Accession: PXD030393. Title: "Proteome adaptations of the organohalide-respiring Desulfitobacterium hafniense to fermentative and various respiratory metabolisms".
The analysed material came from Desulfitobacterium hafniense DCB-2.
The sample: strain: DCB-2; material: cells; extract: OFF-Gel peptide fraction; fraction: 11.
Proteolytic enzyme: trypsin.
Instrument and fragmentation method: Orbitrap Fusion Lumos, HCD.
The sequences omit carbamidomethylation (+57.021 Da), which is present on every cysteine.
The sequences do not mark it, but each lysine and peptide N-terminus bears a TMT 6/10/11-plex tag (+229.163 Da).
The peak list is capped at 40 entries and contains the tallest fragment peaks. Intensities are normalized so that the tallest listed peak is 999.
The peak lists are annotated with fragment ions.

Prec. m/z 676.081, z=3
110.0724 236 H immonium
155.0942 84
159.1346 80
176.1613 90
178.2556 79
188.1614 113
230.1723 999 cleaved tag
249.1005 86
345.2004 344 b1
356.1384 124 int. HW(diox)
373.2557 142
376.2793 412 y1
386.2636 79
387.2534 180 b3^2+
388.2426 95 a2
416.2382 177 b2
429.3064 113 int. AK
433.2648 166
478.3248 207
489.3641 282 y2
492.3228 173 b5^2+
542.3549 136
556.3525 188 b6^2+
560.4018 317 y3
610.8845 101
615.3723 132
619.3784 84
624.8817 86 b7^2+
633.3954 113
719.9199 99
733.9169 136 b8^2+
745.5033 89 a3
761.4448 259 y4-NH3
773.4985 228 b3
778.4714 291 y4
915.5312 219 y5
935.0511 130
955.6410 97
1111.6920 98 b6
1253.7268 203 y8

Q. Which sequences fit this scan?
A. DAKPLQHW(diox)ALK (high, 90%)

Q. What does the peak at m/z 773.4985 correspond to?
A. That peak, m/z 773.4985, is b3: the first 3 residues (DAK), charge 1+.